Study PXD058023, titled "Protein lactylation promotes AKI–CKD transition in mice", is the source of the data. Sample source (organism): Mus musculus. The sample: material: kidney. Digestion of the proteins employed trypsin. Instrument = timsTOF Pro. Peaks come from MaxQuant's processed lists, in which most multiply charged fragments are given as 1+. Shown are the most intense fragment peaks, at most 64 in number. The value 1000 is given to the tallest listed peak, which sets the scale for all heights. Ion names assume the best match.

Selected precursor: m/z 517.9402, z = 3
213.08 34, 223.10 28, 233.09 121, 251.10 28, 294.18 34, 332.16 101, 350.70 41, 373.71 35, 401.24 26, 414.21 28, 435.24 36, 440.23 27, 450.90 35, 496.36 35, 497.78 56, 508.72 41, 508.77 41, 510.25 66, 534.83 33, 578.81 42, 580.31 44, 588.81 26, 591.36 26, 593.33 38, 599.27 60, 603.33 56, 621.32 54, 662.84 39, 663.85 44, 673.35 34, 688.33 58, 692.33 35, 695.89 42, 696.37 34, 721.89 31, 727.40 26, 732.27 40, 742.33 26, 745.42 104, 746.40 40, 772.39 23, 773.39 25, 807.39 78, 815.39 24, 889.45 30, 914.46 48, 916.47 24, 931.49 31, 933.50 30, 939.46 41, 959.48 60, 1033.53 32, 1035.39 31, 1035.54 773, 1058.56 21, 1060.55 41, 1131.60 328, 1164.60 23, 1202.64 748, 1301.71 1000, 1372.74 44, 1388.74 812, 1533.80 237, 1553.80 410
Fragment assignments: 745.42 -> y7, 931.49 -> y8, 1131.60 -> y10, 1202.64 -> y11, 1301.71 -> y12, 1388.74 -> y13, 251.10 -> b2, 621.32 -> b6, 807.39 -> b7, 914.46 -> y8-17, 233.09 -> b2-18, 332.16 -> b3-18, 593.33 -> a6
ID: YSVAVTWGGHHIPK
Confidence: good
Modified residues: none | Molecular formula: C73H106N20O18 | Theoretical neutral mass: 1550.7994 Da | Precursor error: -0.4 ppm | Share of listed intensity explained: 52% | From protein: Filamin-B (Flnb, Q80X90) | Residues: 523-536 | Measured neutral mass: 1550.799 Da | Residues whose order the peaks leave open: V5-T6, G8-K14